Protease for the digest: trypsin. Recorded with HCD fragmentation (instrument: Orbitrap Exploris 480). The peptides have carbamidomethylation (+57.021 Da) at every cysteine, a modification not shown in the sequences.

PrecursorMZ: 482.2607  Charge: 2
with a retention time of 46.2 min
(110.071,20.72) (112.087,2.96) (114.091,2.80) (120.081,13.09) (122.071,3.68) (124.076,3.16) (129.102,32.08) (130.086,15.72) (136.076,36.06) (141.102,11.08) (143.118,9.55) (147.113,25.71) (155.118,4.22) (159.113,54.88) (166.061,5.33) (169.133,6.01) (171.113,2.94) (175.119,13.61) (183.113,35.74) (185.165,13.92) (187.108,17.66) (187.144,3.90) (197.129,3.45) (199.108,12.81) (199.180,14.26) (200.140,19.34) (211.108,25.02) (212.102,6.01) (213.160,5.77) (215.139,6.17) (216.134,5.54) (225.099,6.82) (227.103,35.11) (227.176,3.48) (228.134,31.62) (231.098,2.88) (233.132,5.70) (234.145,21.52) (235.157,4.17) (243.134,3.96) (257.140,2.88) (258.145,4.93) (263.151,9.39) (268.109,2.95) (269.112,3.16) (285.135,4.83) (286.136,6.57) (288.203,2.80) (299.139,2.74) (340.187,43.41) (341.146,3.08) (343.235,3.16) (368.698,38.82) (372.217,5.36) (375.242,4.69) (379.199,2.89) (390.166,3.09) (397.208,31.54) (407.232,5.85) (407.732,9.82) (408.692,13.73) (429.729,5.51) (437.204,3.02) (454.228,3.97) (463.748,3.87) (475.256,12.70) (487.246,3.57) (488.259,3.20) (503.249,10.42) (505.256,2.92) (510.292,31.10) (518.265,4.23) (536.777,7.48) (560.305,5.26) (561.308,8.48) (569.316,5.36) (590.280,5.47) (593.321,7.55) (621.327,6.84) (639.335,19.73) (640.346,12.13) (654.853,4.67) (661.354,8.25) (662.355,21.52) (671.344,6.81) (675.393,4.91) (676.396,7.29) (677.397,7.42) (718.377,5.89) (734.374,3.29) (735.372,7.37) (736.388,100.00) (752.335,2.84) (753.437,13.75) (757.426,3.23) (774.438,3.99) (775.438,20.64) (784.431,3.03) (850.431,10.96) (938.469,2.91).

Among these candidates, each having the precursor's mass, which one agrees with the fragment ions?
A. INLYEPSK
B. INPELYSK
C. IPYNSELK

Candidate B: INPELYSK. Tally of matched b and y ions: 6 for A, 10 for B and 3 for C.

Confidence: very high
Peak annotations: y1-H2O (129.10), y1-NH3 (130.09), Y immonium (136.08), y1 (147.11), a2 (200.14), b2-NH3 (211.11), y2-H2O (216.13), b2 (228.13), y2 (234.15), int. PEL (340.19), int. NPE (341.15), y6++ (368.70), y3-H2O (379.20), y3 (397.21), b4-NH3 (437.20), b4 (454.23), int. PELY (503.25), y4 (510.29), int. PELYS (590.28), y5-H2O (621.33), y5 (639.34), y6-H2O (718.38), y6 (736.39), y7 (850.43)